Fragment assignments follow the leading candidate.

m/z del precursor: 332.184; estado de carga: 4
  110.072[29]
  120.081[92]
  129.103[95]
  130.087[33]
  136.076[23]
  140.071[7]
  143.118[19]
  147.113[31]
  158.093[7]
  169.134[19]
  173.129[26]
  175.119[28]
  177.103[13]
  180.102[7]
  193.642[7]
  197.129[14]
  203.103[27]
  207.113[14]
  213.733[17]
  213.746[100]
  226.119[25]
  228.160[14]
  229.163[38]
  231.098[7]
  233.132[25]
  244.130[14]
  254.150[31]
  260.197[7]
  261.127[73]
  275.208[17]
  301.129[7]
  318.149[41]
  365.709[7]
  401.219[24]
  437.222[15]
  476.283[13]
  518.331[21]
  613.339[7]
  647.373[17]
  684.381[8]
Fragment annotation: 129.103 -> y1-H2O, 120.081 -> immonium F, 261.127 -> b2, 318.149 -> b3, 130.087 -> y1-NH3, 254.150 -> b3-CH4SO, 147.113 -> y1, 233.132 -> a2, 401.219 -> b4-CH4SO, 518.331 -> y4, 275.208 -> y2, 647.373 -> y5, 197.129 -> b2-CH4SO, 365.709 -> y6-H2O^2, 193.642 -> y3-NH3^2
What it could be: {"M[Oxidation]IGFLTEDKKK": 0.99}
Modified residues: oxidation on M1 | Calculated monoisotopic mass: 1324.7061 Da | Intensity explained: 52% | Cleavages seen: 6 of 10 | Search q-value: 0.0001 | Protein match: T-cell surface glycoprotein CD3 gamma chain (CD3G, P09693) | Taxon: Homo sapiens | Observed mass: 1324.707 Da

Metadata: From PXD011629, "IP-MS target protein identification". The sample: material: SDS-PAGE gel band of immunoprecipitate; treatment: immunoprecipitation with monoclonal antibody; extract: antibody pull-down, in-gel digest. Protease: trypsin. Ion dissociation was performed by HCD.